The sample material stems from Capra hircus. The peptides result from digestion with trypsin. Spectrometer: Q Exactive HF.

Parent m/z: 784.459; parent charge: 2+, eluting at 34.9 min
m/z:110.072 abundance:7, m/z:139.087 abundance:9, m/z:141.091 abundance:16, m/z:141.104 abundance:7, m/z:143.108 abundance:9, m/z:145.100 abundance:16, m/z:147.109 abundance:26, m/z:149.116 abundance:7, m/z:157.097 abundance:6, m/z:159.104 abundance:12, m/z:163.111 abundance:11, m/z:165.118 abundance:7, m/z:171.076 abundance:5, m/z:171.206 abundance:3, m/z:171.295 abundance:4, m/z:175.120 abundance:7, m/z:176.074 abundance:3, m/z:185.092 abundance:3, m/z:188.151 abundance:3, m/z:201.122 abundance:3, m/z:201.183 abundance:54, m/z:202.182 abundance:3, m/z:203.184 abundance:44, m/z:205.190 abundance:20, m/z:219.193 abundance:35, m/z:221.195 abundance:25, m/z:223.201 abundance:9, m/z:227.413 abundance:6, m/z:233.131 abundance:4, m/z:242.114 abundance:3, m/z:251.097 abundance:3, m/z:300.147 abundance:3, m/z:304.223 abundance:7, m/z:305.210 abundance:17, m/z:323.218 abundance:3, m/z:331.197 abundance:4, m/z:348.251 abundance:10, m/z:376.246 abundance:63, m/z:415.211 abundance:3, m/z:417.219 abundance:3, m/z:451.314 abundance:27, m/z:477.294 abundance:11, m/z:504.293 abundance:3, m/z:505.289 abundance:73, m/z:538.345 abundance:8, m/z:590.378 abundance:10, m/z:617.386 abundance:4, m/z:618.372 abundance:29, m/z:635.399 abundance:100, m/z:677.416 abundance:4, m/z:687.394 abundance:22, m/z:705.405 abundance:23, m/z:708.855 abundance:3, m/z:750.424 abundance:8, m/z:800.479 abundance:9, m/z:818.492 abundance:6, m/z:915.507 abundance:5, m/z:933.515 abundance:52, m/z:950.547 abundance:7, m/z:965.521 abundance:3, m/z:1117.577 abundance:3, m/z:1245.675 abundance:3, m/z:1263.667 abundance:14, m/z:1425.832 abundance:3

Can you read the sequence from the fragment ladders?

Precursor m/z 784.459 at 2+ works out to 1566.903 Da neutral mass.

Starting from water plus a proton (19.018), the y series reads from the C-terminus:
y1 451.314: +432.296 = K(+304.21)
y2 538.345: +87.031 = S
y3 635.399: +97.054 = P
y4 750.424: +115.025 = D
y6 950.547: +200.123 = maybe L/I + S, or T + V; order not shown
From the end of the y ladder to the whole peptide (MH+): 617.36 = an unread stretch

The b-ion series, read from the N-terminus, with a start of 1.007 (one proton):
b1 376.246: +375.239 = A with the terminal +304.21
b2 505.289: +129.043 = E
b3 618.372: +113.083 = L/I
b4 705.405: +87.033 = S
b5 818.492: +113.087 = L/I
b6 933.515: +115.023 = D
Between the last b ion and the whole peptide (MH+ - H2O): 616.39 = an unread stretch

The assignment is [+304.2054]-AEISIDPSK[+304.2054], and calculation gives its mass as 1566.908 Da. The mass differences alone cannot distinguish L from I.

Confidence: 0.99
What each peak is:
m/z 157.10: internal PS-CO
m/z 185.09: internal PS
m/z 201.12: internal IS
m/z 305.21: tag ion
m/z 348.25: a1
m/z 376.25: b1
m/z 451.31: y1
m/z 477.29: a2
m/z 505.29: b2
m/z 538.35: y2
m/z 590.38: a3
m/z 617.39: y3-H2O
m/z 618.37: b3
m/z 635.40: y3
m/z 687.39: b4-H2O
m/z 705.41: b4
m/z 750.42: y4
m/z 800.48: b5-H2O
m/z 818.49: b5
m/z 915.51: b6-H2O
m/z 933.52: b6
m/z 950.55: y6